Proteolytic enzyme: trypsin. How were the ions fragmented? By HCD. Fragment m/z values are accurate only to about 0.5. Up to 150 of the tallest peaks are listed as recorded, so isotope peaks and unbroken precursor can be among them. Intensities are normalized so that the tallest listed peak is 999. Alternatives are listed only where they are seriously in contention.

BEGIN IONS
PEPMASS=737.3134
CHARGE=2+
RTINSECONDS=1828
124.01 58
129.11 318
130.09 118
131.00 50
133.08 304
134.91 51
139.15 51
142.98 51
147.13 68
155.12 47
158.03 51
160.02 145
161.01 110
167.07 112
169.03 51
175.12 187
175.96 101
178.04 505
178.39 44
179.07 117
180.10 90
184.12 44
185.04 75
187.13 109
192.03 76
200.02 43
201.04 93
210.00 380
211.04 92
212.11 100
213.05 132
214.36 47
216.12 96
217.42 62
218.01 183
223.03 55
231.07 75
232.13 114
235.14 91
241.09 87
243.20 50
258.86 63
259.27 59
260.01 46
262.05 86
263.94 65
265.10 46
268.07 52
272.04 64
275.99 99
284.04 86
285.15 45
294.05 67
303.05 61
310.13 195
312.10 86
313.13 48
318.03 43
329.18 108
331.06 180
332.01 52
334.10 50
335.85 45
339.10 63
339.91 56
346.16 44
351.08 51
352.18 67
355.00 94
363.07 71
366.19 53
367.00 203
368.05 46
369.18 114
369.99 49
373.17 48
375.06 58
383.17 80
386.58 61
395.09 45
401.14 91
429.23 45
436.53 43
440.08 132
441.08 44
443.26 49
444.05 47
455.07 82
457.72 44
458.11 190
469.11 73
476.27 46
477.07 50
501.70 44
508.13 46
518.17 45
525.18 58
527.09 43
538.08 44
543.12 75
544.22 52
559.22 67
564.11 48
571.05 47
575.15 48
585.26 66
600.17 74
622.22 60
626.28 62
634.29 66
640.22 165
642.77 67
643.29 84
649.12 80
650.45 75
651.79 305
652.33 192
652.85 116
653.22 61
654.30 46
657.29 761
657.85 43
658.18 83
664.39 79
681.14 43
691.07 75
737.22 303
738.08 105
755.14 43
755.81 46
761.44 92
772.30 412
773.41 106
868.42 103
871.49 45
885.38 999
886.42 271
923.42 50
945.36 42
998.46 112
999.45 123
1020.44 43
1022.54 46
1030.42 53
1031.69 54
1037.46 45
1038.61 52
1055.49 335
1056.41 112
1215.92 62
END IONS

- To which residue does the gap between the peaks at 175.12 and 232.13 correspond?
  Measured gap 57.01 versus residue mass 57.02: a match to glycine (G).

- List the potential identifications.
  EEC(+57.02)GILDGC(+57.02)AHGR
Match probability: 0.99
Close rivals: none in contention

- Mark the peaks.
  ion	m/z
y1	175.12
y2	232.13
y3	369.18
y4	440.08
y5	600.17
y6	657.29
y6^2	329.18
y7	772.30
y8	885.38
y9	998.46
y10	1055.49
y3-NH3	352.18
y6-NH3	640.22
y10-H2O	1037.46
b2-H2O	241.09
b3-H2O	401.14
b4-H2O	458.11
a2	231.07
y4+i	441.08
y7+i	773.41
y8+i	886.42
y10+i	1056.41

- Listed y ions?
  y1, y2, y3, y4, y5, y6, y7, y8, y9 and y10.

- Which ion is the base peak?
  The signal at m/z 885.38 corresponds to y8, namely the last 8 residues (LDGCAHGR), charge 1+.

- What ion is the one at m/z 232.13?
  mz=232.13; ion=y2; description=the last 2 residues (GR), charge 1+

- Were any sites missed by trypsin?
  It has none.